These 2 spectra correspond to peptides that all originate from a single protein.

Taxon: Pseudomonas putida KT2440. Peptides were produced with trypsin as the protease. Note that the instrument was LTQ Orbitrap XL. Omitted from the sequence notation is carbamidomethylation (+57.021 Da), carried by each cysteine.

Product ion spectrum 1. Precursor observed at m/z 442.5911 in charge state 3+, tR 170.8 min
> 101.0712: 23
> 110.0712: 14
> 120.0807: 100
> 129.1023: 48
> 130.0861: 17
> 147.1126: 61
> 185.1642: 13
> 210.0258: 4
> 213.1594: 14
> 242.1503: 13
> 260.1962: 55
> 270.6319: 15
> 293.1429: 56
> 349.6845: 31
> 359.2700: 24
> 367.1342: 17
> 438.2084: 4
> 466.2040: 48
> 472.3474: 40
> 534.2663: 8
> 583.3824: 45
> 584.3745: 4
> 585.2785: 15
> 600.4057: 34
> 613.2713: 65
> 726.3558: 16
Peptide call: GDHGVFLQIVLK
Probability correct: 0.99
Alternative assignments: none close
Annotated peaks: imm. Q = 101.0712; imm. H = 110.0712; imm. F = 120.0807; y1-H2O = 129.1023; y1-NH3 = 130.0861; y1 = 147.1126; internal-IV-CO = 185.1642; internal-IV = 213.1594; internal-LQ = 242.1503; y2 = 260.1962; b4 = 367.1342; a5 = 438.2084; b5 = 466.2040; y4 = 472.3474; y5-NH3 = 583.3824; a6 = 585.2785; y5 = 600.4057; b6 = 613.2713; b7 = 726.3558

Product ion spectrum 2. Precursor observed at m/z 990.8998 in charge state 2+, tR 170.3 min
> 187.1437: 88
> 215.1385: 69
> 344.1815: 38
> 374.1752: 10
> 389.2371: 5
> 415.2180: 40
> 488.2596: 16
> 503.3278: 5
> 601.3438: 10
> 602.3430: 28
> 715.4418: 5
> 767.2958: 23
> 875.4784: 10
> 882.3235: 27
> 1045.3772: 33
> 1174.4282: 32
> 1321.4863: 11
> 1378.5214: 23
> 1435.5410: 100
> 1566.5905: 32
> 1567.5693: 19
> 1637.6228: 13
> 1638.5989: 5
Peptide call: TLEAMGGFEYDNCCWK
Probability correct: 0.99
Alternative assignments: none close
Annotated peaks: a2 = 187.1437; b2 = 215.1385; b3 = 344.1815; b4 = 415.2180; y5 = 767.2958; y6 = 882.3235; y7 = 1045.3772; y8 = 1174.4282; y9 = 1321.4863; y10 = 1378.5214; y11 = 1435.5410; y12 = 1566.5905; y13 = 1637.6228

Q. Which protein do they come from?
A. LPS-assembly protein LptD (lptD, A5VXJ8).

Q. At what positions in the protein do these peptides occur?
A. TLEAMGGFEYDNCCWK (856-871), GDHGVFLQIVLK (895-906).

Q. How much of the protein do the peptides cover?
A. The coverage comes to 28 of 935 residues, or 3%.